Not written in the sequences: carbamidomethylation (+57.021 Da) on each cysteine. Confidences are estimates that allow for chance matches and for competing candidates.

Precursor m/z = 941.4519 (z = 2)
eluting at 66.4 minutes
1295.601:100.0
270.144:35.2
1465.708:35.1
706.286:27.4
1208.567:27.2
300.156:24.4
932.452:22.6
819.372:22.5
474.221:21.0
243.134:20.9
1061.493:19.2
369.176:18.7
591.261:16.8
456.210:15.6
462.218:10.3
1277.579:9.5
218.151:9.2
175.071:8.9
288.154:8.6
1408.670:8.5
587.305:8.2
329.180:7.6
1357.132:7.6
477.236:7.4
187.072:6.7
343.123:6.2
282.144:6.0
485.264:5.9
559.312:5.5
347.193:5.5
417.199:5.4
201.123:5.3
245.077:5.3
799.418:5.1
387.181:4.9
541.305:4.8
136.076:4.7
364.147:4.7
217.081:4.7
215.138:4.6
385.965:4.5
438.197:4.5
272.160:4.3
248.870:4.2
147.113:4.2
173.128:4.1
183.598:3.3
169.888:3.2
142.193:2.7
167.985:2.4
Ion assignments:
147.11,y(1)
218.15,y(2)
347.19,y(3)
462.22,y(4)
591.26,y(5)
706.29,y(6)
819.37,y(7)
932.45,y(8)
1061.49,y(9)
1208.57,y(10)
1295.60,y(11)
1408.67,y(12)
1465.71,y(13)
175.07,b(2)
288.15,b(3)
417.20,b(4)
474.22,b(5)
587.31,b(6)
201.12,y(2)-NH3
329.18,y(3)-H2O
1277.58,y(11)-H2O
270.14,b(3)-H2O
456.21,b(5)-H2O
559.31,a(6)
187.07,EG internal
215.14,LE-CO internal
217.08,DE-CO internal
243.13,LE internal
245.08,DE internal
282.14,LEG-H2O internal
300.16,LEG internal
364.15,SFE internal
387.18,SLEG internal
477.24,ISFE internal
Call: SSLEGISFELLDEDEAK (firm)
PTMs: none
Monoisotopic mass: 1880.8891 Da
Explained intensity: 86%
Protein's organism: Helicobacter pylori
Measured neutral mass: 1880.889 Da
Residues whose order the peaks leave open: none

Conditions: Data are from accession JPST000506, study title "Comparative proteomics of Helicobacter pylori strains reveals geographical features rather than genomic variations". Sample conditions: organism: Helicobacter pylori. Proteins were cut into peptides with trypsin.